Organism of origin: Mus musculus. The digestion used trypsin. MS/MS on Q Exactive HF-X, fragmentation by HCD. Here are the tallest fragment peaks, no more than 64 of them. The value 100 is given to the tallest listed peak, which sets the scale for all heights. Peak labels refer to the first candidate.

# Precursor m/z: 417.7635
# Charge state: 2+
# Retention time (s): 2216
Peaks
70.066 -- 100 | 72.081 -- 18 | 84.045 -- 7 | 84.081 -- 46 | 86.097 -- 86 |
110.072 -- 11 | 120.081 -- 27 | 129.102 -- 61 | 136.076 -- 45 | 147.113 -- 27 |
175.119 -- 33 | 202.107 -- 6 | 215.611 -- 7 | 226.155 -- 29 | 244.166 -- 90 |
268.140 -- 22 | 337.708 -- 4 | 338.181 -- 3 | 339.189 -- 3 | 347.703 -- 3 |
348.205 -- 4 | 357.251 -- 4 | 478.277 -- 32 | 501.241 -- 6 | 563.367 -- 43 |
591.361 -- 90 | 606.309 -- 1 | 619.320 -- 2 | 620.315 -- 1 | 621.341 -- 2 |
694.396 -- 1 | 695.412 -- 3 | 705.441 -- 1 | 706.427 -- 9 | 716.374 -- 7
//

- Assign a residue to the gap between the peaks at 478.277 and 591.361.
  The spacing of 113.084 matches leucine or isoleucine (L/I), whose residue mass is 113.084.

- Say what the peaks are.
    70.066 immonium P
  84.045 a1
  84.081 immonium K-NH3
  86.097 immonium L/I
  129.102 y1-H2O
  147.113 y1
  226.155 y2-H2O
  244.166 y2
  268.140 b2
  357.251 y3
  478.277 b4
  563.367 a5
  591.361 b5

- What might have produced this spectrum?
  (-17.03)-QRPLLPK
Reliability: strong

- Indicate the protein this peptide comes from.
  Protein kinase C binding protein 1 (Zmynd8, Q80Y82), residues 832 to 838.

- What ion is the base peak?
  m/z 70.066 is assigned as immonium P, that is, the immonium ion of proline.